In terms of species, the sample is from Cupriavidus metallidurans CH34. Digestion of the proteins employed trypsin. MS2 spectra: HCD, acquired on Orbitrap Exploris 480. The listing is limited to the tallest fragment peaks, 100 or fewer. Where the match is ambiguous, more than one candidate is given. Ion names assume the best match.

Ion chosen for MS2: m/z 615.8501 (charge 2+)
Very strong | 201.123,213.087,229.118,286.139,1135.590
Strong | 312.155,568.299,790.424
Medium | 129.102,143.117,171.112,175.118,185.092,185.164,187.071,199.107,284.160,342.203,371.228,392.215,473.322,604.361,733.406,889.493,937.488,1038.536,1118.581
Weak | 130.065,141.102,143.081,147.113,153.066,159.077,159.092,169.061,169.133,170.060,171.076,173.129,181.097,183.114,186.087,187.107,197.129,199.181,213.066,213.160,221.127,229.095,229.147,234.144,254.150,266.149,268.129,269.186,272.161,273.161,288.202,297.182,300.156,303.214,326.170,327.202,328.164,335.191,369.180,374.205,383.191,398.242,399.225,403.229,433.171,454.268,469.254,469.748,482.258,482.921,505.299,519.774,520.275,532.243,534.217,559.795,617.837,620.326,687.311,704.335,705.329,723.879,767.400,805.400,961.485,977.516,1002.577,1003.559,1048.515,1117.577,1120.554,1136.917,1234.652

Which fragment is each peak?
147.113 (y1) | 234.144 (y2) | 335.191 (y3) | 392.215 (y4) | 505.299 (y5) | 620.326 (y6) | 733.406 (y7) | 790.424 (y8) | 889.493 (y9) | 1002.577 (y10) | 229.118 (b2) | 342.203 (b3) | 129.102 (y1-H2O) | 374.205 (y4-H2O) | 201.123 (a2) | 254.150 (int. IGT-H2O) | 272.161 (int. IGT) | 286.139 (int. GLD) | 399.225 (int. GLDI)

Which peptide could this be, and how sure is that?
DLLVGLDIGTSK
Confidence in the match: almost certain